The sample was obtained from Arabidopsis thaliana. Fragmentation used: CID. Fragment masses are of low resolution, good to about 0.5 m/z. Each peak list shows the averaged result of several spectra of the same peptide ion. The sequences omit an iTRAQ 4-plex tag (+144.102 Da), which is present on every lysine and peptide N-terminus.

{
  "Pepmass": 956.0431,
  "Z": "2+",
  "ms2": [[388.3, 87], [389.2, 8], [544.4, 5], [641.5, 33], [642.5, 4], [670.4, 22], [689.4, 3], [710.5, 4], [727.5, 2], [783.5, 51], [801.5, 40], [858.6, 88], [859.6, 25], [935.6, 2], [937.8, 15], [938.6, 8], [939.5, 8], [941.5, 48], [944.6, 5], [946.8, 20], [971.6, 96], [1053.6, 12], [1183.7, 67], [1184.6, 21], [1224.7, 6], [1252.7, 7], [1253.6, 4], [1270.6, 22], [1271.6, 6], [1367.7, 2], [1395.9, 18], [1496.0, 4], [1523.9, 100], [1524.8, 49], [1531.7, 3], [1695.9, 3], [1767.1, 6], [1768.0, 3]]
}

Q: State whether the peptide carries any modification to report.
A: No reportable modification.

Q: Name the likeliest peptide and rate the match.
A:
1. AGSGVATLGLPDSPGVPK, almost certain

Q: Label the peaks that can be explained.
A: 388.3: y2 | 544.4: y4 | 641.5: y5 | 642.5: y5 13C | 670.4: b7-H2O | 689.4: y13-H2O^2 | 710.5: y6-H2O | 783.5: b8-H2O | 801.5: b8 | 858.6: b9 | 859.6: b9 13C | 946.8: precursor-H2O^2 | 971.6: b10 | 1053.6: y9 | 1183.7: b12 | 1184.6: b12 13C | 1252.7: b13-H2O | 1253.6: b13-H2O 13C | 1270.6: b13 | 1271.6: b13 13C | 1367.7: b14 | 1395.9: y13 | 1496.0: a16 | 1523.9: b16 | 1524.8: b16 13C | 1695.9: y17

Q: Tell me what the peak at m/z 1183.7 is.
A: The ion b12 accounts for m/z 1183.7: the first 12 residues (AGSGVATLGLPD), charge 1+.

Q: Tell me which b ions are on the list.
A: b8, b9, b10, b12, b13, b14 and b16.